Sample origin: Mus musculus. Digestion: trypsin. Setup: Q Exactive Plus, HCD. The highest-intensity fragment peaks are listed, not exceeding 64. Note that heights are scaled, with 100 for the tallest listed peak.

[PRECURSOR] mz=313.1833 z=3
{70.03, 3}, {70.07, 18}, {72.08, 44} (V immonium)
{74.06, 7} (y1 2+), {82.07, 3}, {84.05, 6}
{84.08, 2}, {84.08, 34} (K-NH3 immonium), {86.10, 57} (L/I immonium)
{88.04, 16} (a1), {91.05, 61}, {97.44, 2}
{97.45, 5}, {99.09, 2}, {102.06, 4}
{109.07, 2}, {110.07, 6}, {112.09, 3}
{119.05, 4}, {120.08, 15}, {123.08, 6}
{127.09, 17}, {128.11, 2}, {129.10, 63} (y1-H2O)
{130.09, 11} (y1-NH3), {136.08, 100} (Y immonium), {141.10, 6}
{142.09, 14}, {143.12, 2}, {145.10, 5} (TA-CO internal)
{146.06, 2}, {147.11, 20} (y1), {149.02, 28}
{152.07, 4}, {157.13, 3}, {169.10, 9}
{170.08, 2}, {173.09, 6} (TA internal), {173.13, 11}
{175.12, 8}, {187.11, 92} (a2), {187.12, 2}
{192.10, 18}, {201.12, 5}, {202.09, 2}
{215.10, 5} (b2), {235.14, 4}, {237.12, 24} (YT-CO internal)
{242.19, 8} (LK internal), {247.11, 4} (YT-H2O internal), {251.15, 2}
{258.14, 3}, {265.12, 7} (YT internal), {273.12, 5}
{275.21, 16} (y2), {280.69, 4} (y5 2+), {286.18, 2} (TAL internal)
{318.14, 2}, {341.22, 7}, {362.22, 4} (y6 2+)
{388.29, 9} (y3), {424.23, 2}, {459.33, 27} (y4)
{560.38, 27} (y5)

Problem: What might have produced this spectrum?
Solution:
#1 DVYTALKK (prob. 99%)

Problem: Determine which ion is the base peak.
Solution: The m/z 136.08 peak is Y immonium, meaning the immonium ion of tyrosine.

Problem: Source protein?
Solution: Germ cell-less protein-like 1 (Gmcl1, Q920G9), residues 272 to 279; the same sequence is also encoded elsewhere (other genes: 1).